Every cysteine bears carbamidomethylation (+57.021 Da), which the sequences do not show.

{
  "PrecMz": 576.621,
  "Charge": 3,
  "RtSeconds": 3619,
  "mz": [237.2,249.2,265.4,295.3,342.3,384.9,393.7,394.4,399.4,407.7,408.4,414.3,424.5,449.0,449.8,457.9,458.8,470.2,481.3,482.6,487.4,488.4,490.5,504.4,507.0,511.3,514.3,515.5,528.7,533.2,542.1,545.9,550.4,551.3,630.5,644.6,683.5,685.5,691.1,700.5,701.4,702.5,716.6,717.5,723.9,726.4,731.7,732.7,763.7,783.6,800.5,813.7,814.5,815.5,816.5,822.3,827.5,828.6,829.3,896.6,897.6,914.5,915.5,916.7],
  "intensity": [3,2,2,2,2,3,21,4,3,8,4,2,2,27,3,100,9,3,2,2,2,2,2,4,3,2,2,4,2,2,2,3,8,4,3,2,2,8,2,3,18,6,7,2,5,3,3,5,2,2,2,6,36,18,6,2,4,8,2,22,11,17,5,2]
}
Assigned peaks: 914.5: y7+; 457.9: y7++; 514.3: y8++; 732.7: y12++; 515.5: b4+; 630.5: b5+; 701.4: b6+; 407.7: b7++; 507.0: b9++; 644.6: b11++; 896.6: y7-H2O+; 449.0: y7-H2O++; 237.2: a2+; 702.5: b6+ isotope; 897.6: y7-H2O+ isotope; 915.5: y7+ isotope
Best candidate: TYHIN[Deamidated]AIPTFQM[Oxidation]FK
Conf.: 0.95
Mods: deamidation on N5 and oxidation on M12
Calculated mass: 1726.8389 Da
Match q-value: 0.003
Source protein: Thioredoxin domain-containing protein 8 (TXNDC8, A0A8D0J108)
Protein positions: 68-81
Organism: Sus scrofa
Measured neutral mass: 1726.841 Da
Stretches of unproven order: T1-Y2, H3-I4, P8-T9, F10-Q11, M12-K14

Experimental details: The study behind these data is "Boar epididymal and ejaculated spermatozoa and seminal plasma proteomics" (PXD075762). Sample from Sus scrofa domesticus. The study characterises the proteomes of boar epididymal spermatozoa, ejaculated spermatozoa and seminal plasma to identify seminal plasma proteins bound to ejaculated sperm. Pooled samples from several boars were separated by SDS-PAGE into 20 gel bands each, and each band was analysed by nanoLC-MS/MS, in technical triplicate for the sperm samples. Digestion: trypsin. Instrument: LTQ Orbitrap Velos (fragmentation by CID). The fragment scans are low resolution (about ±0.5 m/z).